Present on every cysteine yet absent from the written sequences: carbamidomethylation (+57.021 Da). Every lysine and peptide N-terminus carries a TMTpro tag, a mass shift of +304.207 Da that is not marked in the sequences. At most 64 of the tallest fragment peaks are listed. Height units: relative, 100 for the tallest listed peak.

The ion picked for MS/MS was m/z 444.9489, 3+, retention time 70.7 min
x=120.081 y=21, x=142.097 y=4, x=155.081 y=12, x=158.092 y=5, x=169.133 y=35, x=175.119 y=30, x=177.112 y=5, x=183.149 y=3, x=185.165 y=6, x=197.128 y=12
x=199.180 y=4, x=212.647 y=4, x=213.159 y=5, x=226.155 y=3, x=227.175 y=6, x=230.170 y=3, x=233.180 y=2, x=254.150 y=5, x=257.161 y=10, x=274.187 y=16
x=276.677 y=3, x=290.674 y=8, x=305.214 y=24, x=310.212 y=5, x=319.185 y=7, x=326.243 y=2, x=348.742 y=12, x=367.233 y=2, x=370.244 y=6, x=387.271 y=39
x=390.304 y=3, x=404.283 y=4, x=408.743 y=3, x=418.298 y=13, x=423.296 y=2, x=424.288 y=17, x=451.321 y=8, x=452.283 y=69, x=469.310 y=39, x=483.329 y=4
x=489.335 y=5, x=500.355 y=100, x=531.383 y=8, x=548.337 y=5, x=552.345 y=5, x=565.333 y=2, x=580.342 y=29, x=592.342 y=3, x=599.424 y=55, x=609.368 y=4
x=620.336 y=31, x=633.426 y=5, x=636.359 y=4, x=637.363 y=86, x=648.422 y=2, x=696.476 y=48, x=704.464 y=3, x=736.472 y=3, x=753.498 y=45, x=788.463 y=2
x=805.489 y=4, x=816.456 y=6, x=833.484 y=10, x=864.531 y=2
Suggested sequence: FQGPVLLVR
How sure: very high, 99%
Calculated monoisotopic mass: 1331.8250 Da; Mass error: -0.1 ppm; Matched intensity: 84%; From protein: Phosphatidylserine lipase ABHD16A (Abhd16a, Q9Z1Q2); Protein positions: 418-426; Protein's organism: Mus musculus
Peak assignments: 120.08 = immonium F, 155.08 = int(GP), 158.09 = y1-NH3, 169.13 = int(PV-CO), 175.12 = y1, 185.17 = int(VL-CO), 197.13 = int(PV), 199.18 = int(LL-CO), 213.16 = int(VL), 227.18 = int(LL), 254.15 = int(GPV), 257.16 = y2-NH3, 274.19 = y2, 305.21 = cleaved tag, 310.21 = int(PVL), 326.24 = int(VLL), 348.74 = y6^2+, 367.23 = int(GPVL), 370.24 = y3-NH3, 387.27 = y3, 423.30 = int(PVLL), 424.29 = a1, 452.28 = b1, 483.33 = y4-NH3, 500.36 = y4, 552.35 = a2, 580.34 = b2, 599.42 = y5, 609.37 = a3, 620.34 = b3-NH3, 637.36 = b3, 696.48 = y6, 736.47 = y7-NH3, 753.50 = y7, 805.49 = a5, 816.46 = b5-NH3, 833.48 = b5, 864.53 = y8-NH3

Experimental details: Species sampled: Mus musculus. Experimental condition: extract: streptavidin-enriched biotinylated proteins; fraction: fraction 11. For digestion, trypsin was used. Fragmentation | HCD.